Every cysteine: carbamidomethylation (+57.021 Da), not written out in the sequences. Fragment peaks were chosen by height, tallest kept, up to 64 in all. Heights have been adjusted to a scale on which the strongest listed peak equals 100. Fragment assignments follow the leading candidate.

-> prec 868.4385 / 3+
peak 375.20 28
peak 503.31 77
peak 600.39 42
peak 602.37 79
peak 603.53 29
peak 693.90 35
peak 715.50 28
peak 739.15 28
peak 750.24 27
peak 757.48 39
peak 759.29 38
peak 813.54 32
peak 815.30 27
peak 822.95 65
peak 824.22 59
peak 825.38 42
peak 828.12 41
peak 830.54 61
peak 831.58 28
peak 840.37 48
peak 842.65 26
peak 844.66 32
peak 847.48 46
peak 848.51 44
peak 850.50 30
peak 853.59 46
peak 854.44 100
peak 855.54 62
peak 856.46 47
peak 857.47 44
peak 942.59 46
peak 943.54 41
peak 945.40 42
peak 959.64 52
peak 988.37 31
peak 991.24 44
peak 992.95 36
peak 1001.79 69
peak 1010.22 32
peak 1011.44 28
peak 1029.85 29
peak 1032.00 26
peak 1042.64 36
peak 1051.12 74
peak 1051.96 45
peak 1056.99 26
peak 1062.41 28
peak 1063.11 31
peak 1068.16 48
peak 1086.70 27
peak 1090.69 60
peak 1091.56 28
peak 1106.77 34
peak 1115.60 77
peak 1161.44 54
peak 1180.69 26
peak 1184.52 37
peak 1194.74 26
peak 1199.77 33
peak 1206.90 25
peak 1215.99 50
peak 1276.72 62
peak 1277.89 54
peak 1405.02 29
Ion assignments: nothing assigned
Possible identities: unknown

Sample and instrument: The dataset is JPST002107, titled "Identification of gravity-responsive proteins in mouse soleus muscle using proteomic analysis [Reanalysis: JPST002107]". The sample was sourced from Mus musculus. Sample conditions: strain: C57BL/6J; material: soleus muscle; treatment: hypergravity. Enzymatic digestion was performed using trypsin. Tandem mass spectra were obtained on LTQ Orbitrap Elite. Fragment tolerance: 0.5 m/z.